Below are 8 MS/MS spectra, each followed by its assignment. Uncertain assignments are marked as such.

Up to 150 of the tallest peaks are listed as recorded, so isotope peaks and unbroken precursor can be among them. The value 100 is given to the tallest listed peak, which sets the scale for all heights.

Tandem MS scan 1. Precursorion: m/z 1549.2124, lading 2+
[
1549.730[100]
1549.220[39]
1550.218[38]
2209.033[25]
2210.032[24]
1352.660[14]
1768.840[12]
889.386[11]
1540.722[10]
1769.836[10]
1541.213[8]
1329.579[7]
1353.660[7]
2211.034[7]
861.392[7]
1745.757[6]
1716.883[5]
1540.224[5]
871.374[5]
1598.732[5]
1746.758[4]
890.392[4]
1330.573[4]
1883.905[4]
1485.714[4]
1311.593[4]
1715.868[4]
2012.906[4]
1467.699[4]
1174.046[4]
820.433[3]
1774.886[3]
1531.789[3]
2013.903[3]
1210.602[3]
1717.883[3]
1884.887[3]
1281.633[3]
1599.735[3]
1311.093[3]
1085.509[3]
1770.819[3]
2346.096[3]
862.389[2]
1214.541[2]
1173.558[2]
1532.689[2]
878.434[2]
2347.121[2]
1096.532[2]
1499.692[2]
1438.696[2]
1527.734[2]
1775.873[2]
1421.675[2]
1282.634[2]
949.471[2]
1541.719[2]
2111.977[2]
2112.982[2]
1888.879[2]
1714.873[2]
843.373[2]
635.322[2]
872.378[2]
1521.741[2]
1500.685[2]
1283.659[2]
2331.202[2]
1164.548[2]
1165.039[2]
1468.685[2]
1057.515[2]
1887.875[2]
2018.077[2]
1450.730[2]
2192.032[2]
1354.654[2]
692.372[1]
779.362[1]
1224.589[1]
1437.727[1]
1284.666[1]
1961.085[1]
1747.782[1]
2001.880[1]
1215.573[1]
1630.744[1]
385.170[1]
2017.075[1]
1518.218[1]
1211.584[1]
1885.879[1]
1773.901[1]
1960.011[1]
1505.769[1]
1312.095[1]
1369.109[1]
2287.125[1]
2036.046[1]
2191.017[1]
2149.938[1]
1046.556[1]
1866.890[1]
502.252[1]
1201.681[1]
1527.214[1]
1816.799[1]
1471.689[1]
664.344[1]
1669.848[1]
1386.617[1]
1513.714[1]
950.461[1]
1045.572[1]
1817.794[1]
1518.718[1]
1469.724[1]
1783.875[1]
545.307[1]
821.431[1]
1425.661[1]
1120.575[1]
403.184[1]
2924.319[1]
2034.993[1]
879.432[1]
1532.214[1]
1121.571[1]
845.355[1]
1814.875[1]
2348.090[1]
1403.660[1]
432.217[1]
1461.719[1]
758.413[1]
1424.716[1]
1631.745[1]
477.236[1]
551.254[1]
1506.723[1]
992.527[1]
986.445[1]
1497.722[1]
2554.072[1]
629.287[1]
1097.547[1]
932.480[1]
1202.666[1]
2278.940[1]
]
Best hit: FTLDC(+71.04)THPVEDGIMDAANFEQFLQER
Estimated confidence: moderate, 75%
Peaks accounted for: y3 (432.217), y4 (545.307), y5 (692.372), y6 (820.433), y7 (949.471), y8 (1096.532), y9 (1210.602), y10 (1281.633), y11 (1352.660), y12 (1467.699), y13 (1598.732), y15 (1768.840), y17 (2012.906), y18 (2111.977), y19 (2209.033), y20 (2346.096), y20++ (1173.558), y22++ (1311.093), b4 (477.236), b7 (889.386), b8 (986.445), b9 (1085.509), b10 (1214.541), b11 (1329.579), b12 (1386.617), b13 (1499.692), b14 (1630.744), b15 (1745.757), b16 (1816.799), b18 (2001.880), y19-H2O (2191.017), y20-H2O++ (1164.548), y21-NH3++ (1215.573), b7-H2O (871.374), a7 (861.392), a9 (1057.515), a13 (1471.689), precursor-H2O++ (1540.224), precursor++ (1549.220), y6 iso1 (821.431), a7 iso1 (862.389), b7-H2O iso1 (872.378), b7 iso1 (890.392), y10 iso1 (1282.634), y22++ iso1 (1311.593), y22++ iso2 (1312.095), b11 iso1 (1330.573), y11 iso1 (1353.660), y11 iso2 (1354.654), b13 iso1 (1500.685), precursor-H2O++ iso1 (1540.722), precursor-H2O++ iso2 (1541.213), precursor-H2O++ iso3 (1541.719), precursor++ iso1 (1549.730), y13 iso1 (1599.735), b14 iso1 (1631.745), b15 iso1 (1746.758), y15 iso1 (1769.836), b16 iso1 (1817.794), y17 iso1 (2013.903), y18 iso1 (2112.982), y19-H2O iso1 (2192.032), y19 iso1 (2210.032), y19 iso2 (2211.034)

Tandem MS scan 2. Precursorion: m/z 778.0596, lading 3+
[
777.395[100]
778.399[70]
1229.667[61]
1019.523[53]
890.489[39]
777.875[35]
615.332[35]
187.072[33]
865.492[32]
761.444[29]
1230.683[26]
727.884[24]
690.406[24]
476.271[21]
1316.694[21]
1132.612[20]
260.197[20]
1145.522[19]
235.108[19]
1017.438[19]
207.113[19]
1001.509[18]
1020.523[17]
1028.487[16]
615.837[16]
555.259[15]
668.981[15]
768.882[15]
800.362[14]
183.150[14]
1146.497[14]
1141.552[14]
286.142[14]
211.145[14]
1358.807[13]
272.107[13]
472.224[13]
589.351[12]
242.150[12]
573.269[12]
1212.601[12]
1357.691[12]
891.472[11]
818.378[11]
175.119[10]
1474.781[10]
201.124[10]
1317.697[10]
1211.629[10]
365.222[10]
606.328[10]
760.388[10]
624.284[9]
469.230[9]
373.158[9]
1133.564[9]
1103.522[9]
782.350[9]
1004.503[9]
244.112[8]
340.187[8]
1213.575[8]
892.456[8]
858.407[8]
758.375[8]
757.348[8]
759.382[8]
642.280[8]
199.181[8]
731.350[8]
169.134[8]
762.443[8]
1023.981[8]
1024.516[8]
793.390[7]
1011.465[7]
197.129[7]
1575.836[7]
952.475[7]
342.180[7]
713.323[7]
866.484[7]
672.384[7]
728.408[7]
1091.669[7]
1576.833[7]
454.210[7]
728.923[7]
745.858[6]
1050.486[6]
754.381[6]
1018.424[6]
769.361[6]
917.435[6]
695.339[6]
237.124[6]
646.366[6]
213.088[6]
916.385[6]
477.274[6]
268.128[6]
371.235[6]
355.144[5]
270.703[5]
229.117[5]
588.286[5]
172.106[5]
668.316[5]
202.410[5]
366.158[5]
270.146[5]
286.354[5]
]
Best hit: GEVPC(+71.04)TVTSASPLEEATLSELK
Estimated confidence: moderate, 70%
Peaks accounted for: y2 (260.197), y4 (476.271), y5 (589.351), y6 (690.406), y7 (761.444), y8 (890.489), y9 (1019.523), y10 (1132.612), y11 (1229.667), y11++ (615.332), y12 (1316.694), y14 (1474.781), y15 (1575.836), b2 (187.072), b3 (286.142), b7 (757.348), b8 (858.407), b11 (1103.522), y3-H2O (371.235), y6-H2O (672.384), y9-H2O (1001.509), y11-H2O (1211.629), y11-H2O++ (606.328), b3-H2O (268.128), int(PLE) (340.187), int(PC(+71.04)T-H2O) (355.144), int(PC(+71.04)T) (373.158), int(PLEE) (469.230), int(VPC(+71.04)T) (472.224), int(PC(+71.04)TVT) (573.269), y4 iso1 (477.274), y11++ iso1 (615.837), y7 iso1 (762.443), y9 iso1 (1020.523), y12 iso1 (1317.697), y15 iso1 (1576.833)

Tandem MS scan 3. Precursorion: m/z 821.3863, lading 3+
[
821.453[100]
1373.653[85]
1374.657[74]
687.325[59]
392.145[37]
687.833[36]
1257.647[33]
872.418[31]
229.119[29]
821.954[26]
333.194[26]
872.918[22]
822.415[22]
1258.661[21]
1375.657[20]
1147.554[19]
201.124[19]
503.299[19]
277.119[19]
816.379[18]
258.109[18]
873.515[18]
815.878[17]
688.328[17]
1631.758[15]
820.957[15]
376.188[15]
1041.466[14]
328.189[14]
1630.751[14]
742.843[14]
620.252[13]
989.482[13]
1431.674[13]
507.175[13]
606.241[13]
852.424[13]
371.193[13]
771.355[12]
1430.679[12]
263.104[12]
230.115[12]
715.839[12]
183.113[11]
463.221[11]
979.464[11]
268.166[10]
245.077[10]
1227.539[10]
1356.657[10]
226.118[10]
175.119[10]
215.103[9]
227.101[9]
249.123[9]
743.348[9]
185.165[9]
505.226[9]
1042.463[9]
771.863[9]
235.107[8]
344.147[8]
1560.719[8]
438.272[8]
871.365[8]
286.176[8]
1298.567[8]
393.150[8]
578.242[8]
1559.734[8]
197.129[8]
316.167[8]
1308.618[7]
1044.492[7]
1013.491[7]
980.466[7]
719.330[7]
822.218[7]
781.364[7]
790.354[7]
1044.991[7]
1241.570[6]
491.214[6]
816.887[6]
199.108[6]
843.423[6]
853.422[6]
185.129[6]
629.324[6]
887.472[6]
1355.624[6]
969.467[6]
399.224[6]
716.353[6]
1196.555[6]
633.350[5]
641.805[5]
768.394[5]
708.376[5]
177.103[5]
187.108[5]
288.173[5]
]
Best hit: IDFEDVIAE(+57.02)PEGTHSFDGIWK
Estimated confidence: moderate, 70%
Peaks accounted for: y2 (333.194), y4 (503.299), y7 (852.424), y8 (989.482), y10 (1147.554), y12 (1373.653), y12++ (687.325), y13 (1559.734), y14 (1630.751), y14++ (815.878), y15++ (872.418), y17++ (979.464), b2 (229.119), b3 (376.188), b4 (505.226), b5 (620.252), b6 (719.330), y2-NH3 (316.167), y12-H2O (1355.624), y13-H2O++ (771.355), a2 (201.124), int(IA) (185.129), int(DV-CO) (187.108), int(PE-CO) (199.108), int(DV) (215.103), int(PE) (227.101), int(AE(+57.02)-CO) (230.115), int(SF) (235.107), int(ED) (245.077), int(FE-CO) (249.123), int(AE(+57.02)) (258.109), int(DF) (263.104), int(FE) (277.119), int(DVI) (328.189), int(EDV) (344.147), int(IAE(+57.02)) (371.193), int(DFE) (392.145), int(DVIA) (399.224), int(FEDV) (491.214), int(DFED) (507.175), int(DFE) iso1 (393.150), y12++ iso1 (687.833), y12++ iso2 (688.328), y13-H2O++ iso1 (771.863), y14++ iso1 (816.379), y14++ iso2 (816.887), y7 iso1 (853.422), y15++ iso1 (872.918), y12 iso1 (1374.657), y12 iso2 (1375.657), y14 iso1 (1631.758)

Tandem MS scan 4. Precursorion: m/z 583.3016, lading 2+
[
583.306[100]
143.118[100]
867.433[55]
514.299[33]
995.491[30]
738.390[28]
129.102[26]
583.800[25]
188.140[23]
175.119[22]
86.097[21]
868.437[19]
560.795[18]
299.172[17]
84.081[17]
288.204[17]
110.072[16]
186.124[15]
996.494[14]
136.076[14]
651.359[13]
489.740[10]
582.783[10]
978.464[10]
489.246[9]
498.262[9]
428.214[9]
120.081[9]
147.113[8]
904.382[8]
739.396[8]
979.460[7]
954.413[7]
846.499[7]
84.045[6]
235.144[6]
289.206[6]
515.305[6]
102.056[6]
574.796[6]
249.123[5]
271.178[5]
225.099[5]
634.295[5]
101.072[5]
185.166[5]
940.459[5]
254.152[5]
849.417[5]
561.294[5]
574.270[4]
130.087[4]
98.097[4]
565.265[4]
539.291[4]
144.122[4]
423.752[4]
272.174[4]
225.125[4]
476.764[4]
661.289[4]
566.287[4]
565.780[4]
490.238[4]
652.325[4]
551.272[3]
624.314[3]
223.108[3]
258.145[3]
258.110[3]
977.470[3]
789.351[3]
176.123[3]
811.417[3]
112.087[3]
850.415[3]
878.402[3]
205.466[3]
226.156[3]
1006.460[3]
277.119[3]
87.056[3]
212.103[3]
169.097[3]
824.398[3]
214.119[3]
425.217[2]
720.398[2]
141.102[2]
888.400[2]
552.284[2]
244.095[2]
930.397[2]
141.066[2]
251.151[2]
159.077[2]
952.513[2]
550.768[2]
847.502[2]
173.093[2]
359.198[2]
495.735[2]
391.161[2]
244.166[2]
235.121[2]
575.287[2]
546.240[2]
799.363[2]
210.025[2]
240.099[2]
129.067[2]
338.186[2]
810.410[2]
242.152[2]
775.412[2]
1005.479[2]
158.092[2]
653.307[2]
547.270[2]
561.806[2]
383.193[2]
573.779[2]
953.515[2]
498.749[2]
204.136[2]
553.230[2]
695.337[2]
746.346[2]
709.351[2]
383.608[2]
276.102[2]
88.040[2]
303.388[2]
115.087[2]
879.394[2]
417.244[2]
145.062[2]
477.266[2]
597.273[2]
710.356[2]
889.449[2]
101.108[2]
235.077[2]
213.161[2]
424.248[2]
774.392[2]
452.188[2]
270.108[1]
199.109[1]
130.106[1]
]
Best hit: (+57.02)-IQESHPELR
Estimated confidence: strong, 85%
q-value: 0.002 | Protein: Sideroflexin-1 (SFXN1, Q9H9B4) | Protein positions: 306-314
Peaks accounted for: y1 (175.119), y2 (288.204), y3 (417.244), y4 (514.299), y5 (651.359), y6 (738.390), y7 (867.433), y8 (995.491), b2 (299.172), b3 (428.214), b7 (878.402), y1-NH3 (158.092), y7-H2O (849.417), y7-H2O++ (425.217), y8-NH3 (978.464), y8-H2O++ (489.246), y8-NH3++ (489.740), b5-H2O (634.295), a1 (143.118), a2 (271.178), precursor++ (583.306), int(SH) (225.099), int(HP) (235.121), int(QE-H2O) (240.099), int(QE) (258.110), immonium E-H2O (84.045), immonium L/I (86.097), immonium Q (101.072), immonium E (102.056), immonium H (110.072), immonium R-NH3 (112.087), a1 iso1 (144.122), y1 iso1 (176.123), y2 iso1 (289.206), y8-NH3++ iso1 (490.238), y4 iso1 (515.305), y6 iso1 (739.396), y7-H2O iso1 (850.415), y7 iso1 (868.437), y8-NH3 iso1 (979.460), y8 iso1 (996.494)

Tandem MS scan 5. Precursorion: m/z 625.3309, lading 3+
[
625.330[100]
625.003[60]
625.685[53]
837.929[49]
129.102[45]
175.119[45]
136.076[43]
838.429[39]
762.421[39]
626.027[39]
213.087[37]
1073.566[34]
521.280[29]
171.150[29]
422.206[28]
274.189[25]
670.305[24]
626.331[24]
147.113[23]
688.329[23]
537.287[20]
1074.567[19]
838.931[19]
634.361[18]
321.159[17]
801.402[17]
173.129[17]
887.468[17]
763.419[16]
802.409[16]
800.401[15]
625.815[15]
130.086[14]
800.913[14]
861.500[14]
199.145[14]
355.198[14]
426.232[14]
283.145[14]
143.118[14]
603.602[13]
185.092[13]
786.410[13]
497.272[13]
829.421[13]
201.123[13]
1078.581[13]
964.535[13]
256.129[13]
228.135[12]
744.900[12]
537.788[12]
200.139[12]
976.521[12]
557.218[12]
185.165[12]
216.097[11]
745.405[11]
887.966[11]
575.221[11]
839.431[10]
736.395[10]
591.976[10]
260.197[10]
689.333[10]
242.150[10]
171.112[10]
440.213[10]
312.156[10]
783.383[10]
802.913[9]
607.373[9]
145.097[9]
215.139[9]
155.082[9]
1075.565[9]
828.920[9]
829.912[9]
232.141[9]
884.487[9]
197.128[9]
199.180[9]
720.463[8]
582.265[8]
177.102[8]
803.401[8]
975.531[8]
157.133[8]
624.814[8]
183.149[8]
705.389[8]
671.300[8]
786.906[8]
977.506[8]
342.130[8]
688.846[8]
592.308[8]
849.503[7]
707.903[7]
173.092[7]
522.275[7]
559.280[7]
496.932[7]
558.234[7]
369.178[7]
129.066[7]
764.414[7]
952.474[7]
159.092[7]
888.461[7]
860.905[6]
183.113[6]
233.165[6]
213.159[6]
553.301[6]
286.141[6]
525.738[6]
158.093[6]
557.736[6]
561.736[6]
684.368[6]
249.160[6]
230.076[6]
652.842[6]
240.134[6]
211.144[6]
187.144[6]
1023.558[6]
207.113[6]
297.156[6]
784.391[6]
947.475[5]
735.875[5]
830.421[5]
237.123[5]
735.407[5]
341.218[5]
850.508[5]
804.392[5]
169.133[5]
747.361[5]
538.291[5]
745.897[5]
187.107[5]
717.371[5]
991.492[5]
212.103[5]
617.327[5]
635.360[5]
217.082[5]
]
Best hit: ETESQLLPDVGAIVTC(+71.04)K
Estimated confidence: strong, 90%
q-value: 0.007 | Protein: Exosome complex component CSL4 (EXOSC1, Q9Y3B2) | Protein positions: 58-74
Peaks accounted for: y1 (147.113), y2 (321.159), y3 (422.206), y4 (521.280), y5 (634.361), y6 (705.389), y7 (762.421), y8 (861.500), y9 (976.521), y10 (1073.566), y10++ (537.287), b5 (575.221), b6 (688.329), b7 (801.402), y1-H2O (129.102), y1-NH3 (130.086), y5-NH3 (617.327), b2-H2O (213.087), b3-H2O (342.130), b5-H2O (557.218), b6-H2O (670.305), b6-NH3 (671.300), b7-H2O (783.383), int(VGA) (228.135), int(GAI) (242.150), int(PDV) (312.156), int(VGAI) (341.218), int(PDVG) (369.178), int(PDVGA) (440.213), int(PDVGAI) (553.301), y10++ iso1 (537.788), y10++ iso2 (538.291), y5 iso1 (635.360), b6 iso1 (689.333), y7 iso1 (763.419), b7-H2O iso1 (784.391), b7 iso1 (802.409), y10 iso1 (1074.567), y10 iso2 (1075.565)

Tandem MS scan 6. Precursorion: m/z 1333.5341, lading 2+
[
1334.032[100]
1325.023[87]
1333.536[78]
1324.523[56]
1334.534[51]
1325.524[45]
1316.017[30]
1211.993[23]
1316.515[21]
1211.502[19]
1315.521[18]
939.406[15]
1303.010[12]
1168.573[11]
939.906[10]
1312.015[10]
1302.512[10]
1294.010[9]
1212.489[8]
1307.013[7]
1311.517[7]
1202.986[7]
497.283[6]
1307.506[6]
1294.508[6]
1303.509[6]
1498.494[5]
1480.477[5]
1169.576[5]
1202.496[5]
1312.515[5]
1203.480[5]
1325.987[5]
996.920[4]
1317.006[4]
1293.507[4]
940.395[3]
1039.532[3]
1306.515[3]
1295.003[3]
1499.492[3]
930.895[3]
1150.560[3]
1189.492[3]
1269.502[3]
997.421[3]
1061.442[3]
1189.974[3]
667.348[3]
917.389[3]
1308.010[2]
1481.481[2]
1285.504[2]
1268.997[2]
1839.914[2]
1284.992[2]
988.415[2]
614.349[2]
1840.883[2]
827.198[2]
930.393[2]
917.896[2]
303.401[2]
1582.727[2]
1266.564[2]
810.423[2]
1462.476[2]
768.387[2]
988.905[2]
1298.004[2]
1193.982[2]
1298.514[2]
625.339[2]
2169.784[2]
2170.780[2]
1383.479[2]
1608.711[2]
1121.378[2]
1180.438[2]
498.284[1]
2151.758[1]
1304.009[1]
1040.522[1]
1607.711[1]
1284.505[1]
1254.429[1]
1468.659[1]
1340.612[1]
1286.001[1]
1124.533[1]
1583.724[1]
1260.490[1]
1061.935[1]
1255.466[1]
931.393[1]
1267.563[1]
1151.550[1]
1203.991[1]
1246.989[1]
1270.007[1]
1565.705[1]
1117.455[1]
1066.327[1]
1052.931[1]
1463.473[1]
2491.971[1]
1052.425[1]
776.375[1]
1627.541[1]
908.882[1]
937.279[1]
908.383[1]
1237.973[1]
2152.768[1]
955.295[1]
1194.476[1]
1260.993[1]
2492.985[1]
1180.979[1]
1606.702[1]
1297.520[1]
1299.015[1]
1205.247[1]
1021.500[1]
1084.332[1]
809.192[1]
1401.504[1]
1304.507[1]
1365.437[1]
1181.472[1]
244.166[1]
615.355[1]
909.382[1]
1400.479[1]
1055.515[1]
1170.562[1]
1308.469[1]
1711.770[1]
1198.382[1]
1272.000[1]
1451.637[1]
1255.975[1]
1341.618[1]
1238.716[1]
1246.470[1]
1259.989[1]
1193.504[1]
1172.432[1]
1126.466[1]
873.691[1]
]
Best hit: not identified

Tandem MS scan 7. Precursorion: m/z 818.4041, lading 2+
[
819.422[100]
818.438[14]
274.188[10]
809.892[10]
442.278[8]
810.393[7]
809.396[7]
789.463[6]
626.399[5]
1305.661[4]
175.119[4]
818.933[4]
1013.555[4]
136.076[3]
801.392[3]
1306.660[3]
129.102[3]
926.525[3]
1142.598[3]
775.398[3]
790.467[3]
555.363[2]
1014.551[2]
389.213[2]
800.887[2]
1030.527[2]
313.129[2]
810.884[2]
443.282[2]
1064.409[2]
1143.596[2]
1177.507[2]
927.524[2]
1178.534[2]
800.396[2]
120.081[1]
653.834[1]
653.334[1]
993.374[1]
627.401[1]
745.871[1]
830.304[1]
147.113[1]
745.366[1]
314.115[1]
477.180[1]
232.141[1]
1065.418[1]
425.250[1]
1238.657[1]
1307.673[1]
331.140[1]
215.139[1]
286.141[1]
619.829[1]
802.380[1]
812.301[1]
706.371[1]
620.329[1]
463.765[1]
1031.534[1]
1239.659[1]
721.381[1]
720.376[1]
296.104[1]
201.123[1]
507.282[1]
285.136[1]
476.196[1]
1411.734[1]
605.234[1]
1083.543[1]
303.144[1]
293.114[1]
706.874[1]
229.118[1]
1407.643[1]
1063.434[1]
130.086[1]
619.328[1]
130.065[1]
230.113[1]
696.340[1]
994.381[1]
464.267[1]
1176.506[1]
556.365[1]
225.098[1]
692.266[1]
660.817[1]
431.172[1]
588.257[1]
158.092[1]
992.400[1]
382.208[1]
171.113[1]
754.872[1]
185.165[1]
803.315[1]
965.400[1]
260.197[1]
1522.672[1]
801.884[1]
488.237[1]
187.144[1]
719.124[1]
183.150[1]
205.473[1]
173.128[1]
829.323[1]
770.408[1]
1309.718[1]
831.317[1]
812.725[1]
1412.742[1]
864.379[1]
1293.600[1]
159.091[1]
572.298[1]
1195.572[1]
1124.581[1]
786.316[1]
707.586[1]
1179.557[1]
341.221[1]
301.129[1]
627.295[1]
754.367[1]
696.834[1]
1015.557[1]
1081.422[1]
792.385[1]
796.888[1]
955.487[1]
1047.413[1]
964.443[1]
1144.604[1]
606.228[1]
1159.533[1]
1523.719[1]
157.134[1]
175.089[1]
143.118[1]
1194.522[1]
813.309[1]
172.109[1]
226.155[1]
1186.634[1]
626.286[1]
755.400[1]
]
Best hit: QW(+15.99)YESHYALPLGR
Estimated confidence: moderate, 75%
Peaks accounted for: y1 (175.119), y2 (232.141), y4 (442.278), y5 (555.363), y6 (626.399), y7 (789.463), y8 (926.525), y8++ (463.765), y9 (1013.555), y9++ (507.282), y10 (1142.598), y11 (1305.661), y11++ (653.334), y12++ (754.367), b2 (331.140), b9 (1194.522), y1-NH3 (158.092), y4-NH3 (425.250), y10-H2O (1124.581), y12-H2O++ (745.366), b2-H2O (313.129), b2-NH3 (314.115), b3-H2O (476.196), b3-NH3 (477.180), b4-H2O (605.234), b5-H2O (692.266), b6-H2O (829.323), b6-NH3 (830.304), b7-H2O (992.400), b7-NH3 (993.374), b8-H2O (1063.434), b8-NH3 (1064.409), b9-H2O (1176.506), b9-NH3 (1177.507), a2 (303.144), precursor-H2O++ (809.396), precursor-NH3++ (809.892), int(LG-CO) (143.118), int(LG) (171.113), int(SH) (225.098), int(YE) (293.114), int(HY) (301.129), immonium Y (136.076), immonium W (159.091), y4 iso1 (443.282), y8++ iso1 (464.267), y5 iso1 (556.365), y6 iso1 (627.401), y11++ iso1 (653.834), y12-H2O++ iso1 (745.871), y12++ iso1 (754.872), y7 iso1 (790.467), precursor-NH3++ iso1 (810.393), y8 iso1 (927.524), b7-NH3 iso1 (994.381), y9 iso1 (1014.551), y9 iso2 (1015.557), b8-NH3 iso1 (1065.418), y10 iso1 (1143.596), y10 iso2 (1144.604), y11 iso1 (1306.660), y11 iso2 (1307.673)

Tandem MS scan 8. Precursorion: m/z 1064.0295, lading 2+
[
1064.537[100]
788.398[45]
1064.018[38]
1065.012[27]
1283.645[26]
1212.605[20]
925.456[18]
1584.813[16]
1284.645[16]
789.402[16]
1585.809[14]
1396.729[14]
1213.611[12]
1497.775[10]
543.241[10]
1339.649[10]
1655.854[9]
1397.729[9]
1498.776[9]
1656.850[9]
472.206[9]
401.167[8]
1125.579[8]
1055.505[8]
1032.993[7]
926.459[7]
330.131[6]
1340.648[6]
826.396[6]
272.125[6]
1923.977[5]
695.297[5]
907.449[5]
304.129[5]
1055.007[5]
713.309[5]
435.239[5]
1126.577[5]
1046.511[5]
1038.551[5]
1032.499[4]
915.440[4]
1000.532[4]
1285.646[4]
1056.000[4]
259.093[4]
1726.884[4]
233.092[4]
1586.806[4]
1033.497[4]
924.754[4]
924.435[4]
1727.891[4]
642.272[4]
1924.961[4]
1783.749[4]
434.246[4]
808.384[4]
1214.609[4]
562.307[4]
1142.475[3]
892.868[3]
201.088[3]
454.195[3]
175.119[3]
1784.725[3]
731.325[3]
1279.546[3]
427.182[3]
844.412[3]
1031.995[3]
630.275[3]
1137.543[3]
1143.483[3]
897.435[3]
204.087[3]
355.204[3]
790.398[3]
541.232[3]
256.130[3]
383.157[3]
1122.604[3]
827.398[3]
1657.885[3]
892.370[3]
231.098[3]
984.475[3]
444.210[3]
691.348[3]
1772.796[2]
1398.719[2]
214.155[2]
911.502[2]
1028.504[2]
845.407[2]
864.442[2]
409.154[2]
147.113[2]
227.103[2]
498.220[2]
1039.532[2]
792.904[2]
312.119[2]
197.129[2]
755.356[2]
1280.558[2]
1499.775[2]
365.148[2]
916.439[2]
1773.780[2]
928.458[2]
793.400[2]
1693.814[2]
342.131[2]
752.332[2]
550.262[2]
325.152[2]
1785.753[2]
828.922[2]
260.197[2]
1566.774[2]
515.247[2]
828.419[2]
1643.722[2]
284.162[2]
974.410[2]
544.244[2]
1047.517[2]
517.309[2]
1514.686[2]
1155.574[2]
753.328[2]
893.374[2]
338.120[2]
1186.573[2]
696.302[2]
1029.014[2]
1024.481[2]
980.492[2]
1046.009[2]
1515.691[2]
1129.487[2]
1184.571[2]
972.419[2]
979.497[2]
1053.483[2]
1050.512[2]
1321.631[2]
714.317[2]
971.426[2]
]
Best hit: AAEEAASTLASSIHPEQC(+71.04)IK
Estimated confidence: strong, 90%
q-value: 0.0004 | Protein: CLIP-associating protein 1 (CLASP1, Q7Z460) | Protein positions: 1406-1425
Peaks accounted for: y1 (147.113), y2 (260.197), y3 (434.246), y4 (562.307), y5 (691.348), y6 (788.398), y7 (925.456), y8 (1038.551), y9 (1125.579), y10 (1212.605), y11 (1283.645), y12 (1396.729), y13 (1497.775), y14 (1584.813), y14++ (792.904), y15 (1655.854), y15++ (828.419), y16 (1726.884), y17++ (928.458), y19++ (1028.504), b3 (272.125), b4 (401.167), b5 (472.206), b6 (543.241), b7 (630.275), b8 (731.325), b9 (844.412), b10 (915.440), b14 (1339.649), b17 (1693.814), y7-H2O (907.449), y14-H2O (1566.774), b4-H2O (383.157), b5-H2O (454.195), b8-H2O (713.309), b9-H2O (826.396), b10-H2O (897.435), b11-H2O (984.475), b13-H2O (1184.571), b14-H2O (1321.631), a5 (444.210), a6 (515.247), precursor-H2O++ (1055.007), precursor-NH3++ (1055.505), int(AE) (201.088), int(PE) (227.103), int(EE-CO) (231.098), int(EE) (259.093), int(AEE-H2O) (312.119), int(AEE) (330.131), int(SIHP) (435.239), b6 iso1 (544.244), b8-H2O iso1 (714.317), y6 iso1 (789.402), y14++ iso1 (793.400), b9-H2O iso1 (827.398), y15++ iso1 (828.922), b10 iso1 (916.439), y7 iso1 (926.459), y19++ iso1 (1029.014), precursor-NH3++ iso1 (1056.000), y9 iso1 (1126.577), y10 iso1 (1213.611), y10 iso2 (1214.609), y11 iso1 (1284.645), y11 iso2 (1285.646), b14 iso1 (1340.648), y12 iso1 (1397.729), y13 iso1 (1498.776), y13 iso2 (1499.775), y14 iso1 (1585.809), y14 iso2 (1586.806), y15 iso1 (1656.850), y16 iso1 (1727.891)

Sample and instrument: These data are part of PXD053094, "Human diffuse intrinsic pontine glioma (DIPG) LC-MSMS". The sample originates from Homo sapiens. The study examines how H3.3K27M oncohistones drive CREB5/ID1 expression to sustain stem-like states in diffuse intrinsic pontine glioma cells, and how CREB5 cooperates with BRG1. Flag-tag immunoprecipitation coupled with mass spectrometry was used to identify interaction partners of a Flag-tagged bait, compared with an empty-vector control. Sample conditions: material: anti-Flag immunoprecipitate from whole-cell lysate; extract: Flag affinity pull-down, SDS-PAGE gel bands. Digest: trypsin. The peptide ions were fragmented by HCD; the mass spectrometer was Q Exactive HF.